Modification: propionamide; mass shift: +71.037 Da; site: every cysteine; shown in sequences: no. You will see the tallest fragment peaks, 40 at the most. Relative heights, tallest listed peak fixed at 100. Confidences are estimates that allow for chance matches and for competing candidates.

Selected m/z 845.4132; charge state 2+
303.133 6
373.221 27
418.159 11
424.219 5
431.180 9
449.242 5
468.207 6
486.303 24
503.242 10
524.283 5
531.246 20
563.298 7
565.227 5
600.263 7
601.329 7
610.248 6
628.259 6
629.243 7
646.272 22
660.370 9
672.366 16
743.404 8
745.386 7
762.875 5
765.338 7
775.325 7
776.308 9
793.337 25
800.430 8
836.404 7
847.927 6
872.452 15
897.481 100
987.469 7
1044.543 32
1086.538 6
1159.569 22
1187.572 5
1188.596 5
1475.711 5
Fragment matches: y_9 = 897.481, y_10 = 1044.543, y_3 = 373.221, b_7 = 793.337, y_4 = 486.303, b_6 = 646.272, y_11 = 1159.569, b_5 = 531.246, y_6 = 672.366, b_4 = 418.159, b_7-NH3 = 776.308, int. SDLD = 431.180, y_7 = 743.404, y_8 = 800.430, b_7-H2O = 775.325, b_6-NH3 = 629.243, a_7 = 765.338, y_5 = 601.329, parent-H2O^2 = 836.404, b_3 = 303.133, b_6-H2O = 628.259, y_9^2 = 449.242
Call: SQSDLDFPGAADIPTR [99%]
Precursor mass error: +6.7 ppm
Backbone bonds with an ion: 11 of 15
Species: Homo sapiens

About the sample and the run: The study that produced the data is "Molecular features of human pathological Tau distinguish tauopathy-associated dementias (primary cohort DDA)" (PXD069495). Species of origin: Homo sapiens. The sample: material: cerebral cortex; clinical group: chronic traumatic encephalopathy; extract: sarkosyl-insoluble fraction. Digestion protease: trypsin. Measured on timsTOF Pro.